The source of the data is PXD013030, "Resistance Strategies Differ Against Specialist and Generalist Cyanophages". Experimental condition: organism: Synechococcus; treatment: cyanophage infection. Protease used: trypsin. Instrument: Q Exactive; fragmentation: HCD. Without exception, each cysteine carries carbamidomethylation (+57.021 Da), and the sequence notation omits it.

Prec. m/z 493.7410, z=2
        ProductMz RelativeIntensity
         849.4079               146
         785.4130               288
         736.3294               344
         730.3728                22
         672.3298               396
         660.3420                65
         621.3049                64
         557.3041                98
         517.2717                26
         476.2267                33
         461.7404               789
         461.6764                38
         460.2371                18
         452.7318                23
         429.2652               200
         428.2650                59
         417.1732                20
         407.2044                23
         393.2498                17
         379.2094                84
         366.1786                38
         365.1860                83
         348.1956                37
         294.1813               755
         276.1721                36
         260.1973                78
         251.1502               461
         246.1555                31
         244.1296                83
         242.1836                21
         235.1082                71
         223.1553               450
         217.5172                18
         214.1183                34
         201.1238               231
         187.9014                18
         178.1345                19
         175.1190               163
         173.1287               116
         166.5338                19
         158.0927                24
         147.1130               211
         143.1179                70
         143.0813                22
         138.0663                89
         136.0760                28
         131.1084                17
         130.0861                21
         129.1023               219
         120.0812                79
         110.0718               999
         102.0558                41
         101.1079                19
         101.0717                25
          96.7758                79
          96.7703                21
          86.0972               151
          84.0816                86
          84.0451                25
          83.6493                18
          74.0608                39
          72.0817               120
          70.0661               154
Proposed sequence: HLDEM(ox)VAR [99%]
Molecular formula: C40H67N13O14S | Calculated mass: 985.4651 Da | Observed mass: 985.467 Da
Marked peaks: H immonium = 110.07, p-CH4SO(2+) = 461.74, b2 = 251.15, a2 = 223.16, y6-CH4SO = 672.33, y6 = 736.33, y7-CH4SO = 785.41, y1 = 175.12, L/I immonium = 86.10, y7 = 849.41, V immonium = 72.08, y5-CH4SO = 557.30, y5 = 621.30, y4-CH4SO = 428.27, E immonium = 102.06, b3 = 366.18, y2 = 246.16, E-H2O immonium = 84.05, y1-NH3 = 158.09